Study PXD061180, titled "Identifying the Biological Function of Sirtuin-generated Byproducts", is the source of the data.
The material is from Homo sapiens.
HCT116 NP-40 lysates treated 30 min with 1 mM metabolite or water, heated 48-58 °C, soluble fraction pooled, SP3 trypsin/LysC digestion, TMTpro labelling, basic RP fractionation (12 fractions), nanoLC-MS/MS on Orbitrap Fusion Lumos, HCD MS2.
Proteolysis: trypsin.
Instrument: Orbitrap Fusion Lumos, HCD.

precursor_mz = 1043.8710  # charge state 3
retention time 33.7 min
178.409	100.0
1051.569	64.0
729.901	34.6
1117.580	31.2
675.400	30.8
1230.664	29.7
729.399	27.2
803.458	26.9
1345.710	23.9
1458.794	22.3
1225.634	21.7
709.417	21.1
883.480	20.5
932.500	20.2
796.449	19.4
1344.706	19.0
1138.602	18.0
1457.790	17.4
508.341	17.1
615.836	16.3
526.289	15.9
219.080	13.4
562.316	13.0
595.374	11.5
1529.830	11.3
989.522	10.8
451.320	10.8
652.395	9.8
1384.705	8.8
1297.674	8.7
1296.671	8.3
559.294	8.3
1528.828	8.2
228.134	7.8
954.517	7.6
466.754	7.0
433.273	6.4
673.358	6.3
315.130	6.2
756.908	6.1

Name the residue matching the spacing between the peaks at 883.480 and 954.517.
gap=71.037; residue=alanine (A); residue mass=71.037

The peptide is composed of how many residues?
Its length is 26 residues.

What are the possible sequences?
* (+304.21)-QEIQEGQINIAM(+15.99)ASASSPASSGGSGK(+304.21): 99%

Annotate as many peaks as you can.
219.080 internal-AM(+15.99)
228.134 internal-IN
315.130 internal-QEG
433.273 b1
451.320 y1
508.341 y2
526.289 y9(2+)
562.316 b2
595.374 y3
652.395 y4
675.400 b3
709.417 y5
796.449 y6
803.458 b4
883.480 y7
932.500 b5
954.517 y8
989.522 b6
1051.569 y9
1117.580 b7
1138.602 y10
1225.634 y11
1230.664 b8
1296.671 y12
1297.674 y12 13C
1344.706 b9
1345.710 b9 13C
1457.790 b10
1458.794 b10 13C
1528.828 b11
1529.830 b11 13C